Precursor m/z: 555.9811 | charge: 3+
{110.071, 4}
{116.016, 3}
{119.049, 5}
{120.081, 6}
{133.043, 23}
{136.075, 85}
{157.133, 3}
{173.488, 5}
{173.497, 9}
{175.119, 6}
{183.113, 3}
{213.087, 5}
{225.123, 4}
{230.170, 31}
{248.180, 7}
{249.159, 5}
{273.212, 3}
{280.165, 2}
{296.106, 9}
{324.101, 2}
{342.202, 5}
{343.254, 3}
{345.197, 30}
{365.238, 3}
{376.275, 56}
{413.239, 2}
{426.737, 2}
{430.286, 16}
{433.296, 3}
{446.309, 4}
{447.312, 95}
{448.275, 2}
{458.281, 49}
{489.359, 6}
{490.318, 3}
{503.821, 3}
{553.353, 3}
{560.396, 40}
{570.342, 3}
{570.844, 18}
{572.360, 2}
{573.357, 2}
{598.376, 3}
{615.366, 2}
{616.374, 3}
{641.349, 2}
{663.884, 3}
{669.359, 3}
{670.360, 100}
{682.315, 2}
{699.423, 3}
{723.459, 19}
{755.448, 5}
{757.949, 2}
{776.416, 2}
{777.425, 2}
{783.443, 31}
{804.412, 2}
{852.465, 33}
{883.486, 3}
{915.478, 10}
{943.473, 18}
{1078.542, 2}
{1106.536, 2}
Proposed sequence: [+229.1629]-DIPDLC[+57.0215]YLAK[+229.1629]
Chance of being right: 99%
Modified residues: a TMT 6/10/11-plex tag on the N-terminus, carbamidomethylation on C6 and a TMT 6/10/11-plex tag on K10
Molecular formula: C70[13C]8H126N14[15N]2O21S
Precursor mass error: +0.1 ppm
Explained intensity: 77%
Order not fixed by the main ion series: P3-D4
Assignments: {"C(cam) immonium": 133.043, "Y immonium": 136.075, "int PD": 213.087, "intact tag": 230.170, "int C[+57.0215]Y-CO": 296.106, "int C[+57.0215]Y": 324.101, "b1": 345.197, "y1": 376.275, "a2": 430.286, "y2": 447.312, "b2": 458.281, "y3": 560.396, "b4": 670.360, "y4": 723.459, "a5": 755.448, "b5": 783.443, "y5": 883.486, "a6": 915.478, "b6": 943.473, "a7": 1078.542, "b7": 1106.536}

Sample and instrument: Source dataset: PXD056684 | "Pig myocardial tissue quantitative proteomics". The sample derives from Sus scrofa domesticus. Recorded for this sample: strain: Large White; material: myocardial tissue. Peptides were generated by digestion with trypsin. Spectra were recorded on Orbitrap Fusion using HCD fragmentation.